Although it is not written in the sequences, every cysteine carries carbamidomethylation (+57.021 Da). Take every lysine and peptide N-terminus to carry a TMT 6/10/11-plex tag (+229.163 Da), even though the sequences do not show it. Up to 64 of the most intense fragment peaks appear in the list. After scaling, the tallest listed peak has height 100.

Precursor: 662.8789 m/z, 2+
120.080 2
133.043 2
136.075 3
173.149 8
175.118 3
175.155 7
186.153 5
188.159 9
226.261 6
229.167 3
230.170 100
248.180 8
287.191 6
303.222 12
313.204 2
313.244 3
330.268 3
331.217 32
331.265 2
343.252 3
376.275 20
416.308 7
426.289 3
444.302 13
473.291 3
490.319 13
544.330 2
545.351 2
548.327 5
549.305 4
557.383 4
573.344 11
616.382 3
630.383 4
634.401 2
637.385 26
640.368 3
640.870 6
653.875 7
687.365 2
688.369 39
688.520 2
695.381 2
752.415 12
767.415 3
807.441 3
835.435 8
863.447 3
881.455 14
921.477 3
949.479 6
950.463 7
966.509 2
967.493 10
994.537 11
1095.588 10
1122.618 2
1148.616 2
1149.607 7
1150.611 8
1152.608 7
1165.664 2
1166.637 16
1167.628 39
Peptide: TIEDFNK
ID confidence: high
PTMs: only the fixed ones
Molecular formula: C54[13C]8H99N11[15N]2O18
Calculated mass: 1323.7440 Da
Share of listed intensity explained: 60%
Cleavages seen: 6 of 6
Source protein: PHD finger protein 23 (PHF23, Q9BUL5)
Organism: Homo sapiens
Observed mass: 1323.743 Da
Residues whose order the peaks leave open: none
Fragment annotation: 120.080 immonium F, 230.170 intact tag, 303.222 a1, 331.217 b1, 376.275 y1, 416.308 a2, 426.289 b2-H2O, 444.302 b2, 473.291 y2-NH3, 490.319 y2, 545.351 a3, 573.344 b3, 637.385 y3, 653.875 p-H2O(2+), 688.369 b4, 752.415 y4, 807.441 a5, 835.435 b5, 863.447 y5-H2O, 881.455 y5, 949.479 b6, 994.537 y6

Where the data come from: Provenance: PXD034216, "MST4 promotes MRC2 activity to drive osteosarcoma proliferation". Material from Homo sapiens was analysed. The sample: strain: SaOS-2; material: osteosarcoma cells; tmt mix: MST4 overexpression and empty vector control, three replicates each. The proteins were cleaved with trypsin. Recorded with HCD fragmentation (instrument: Orbitrap Fusion).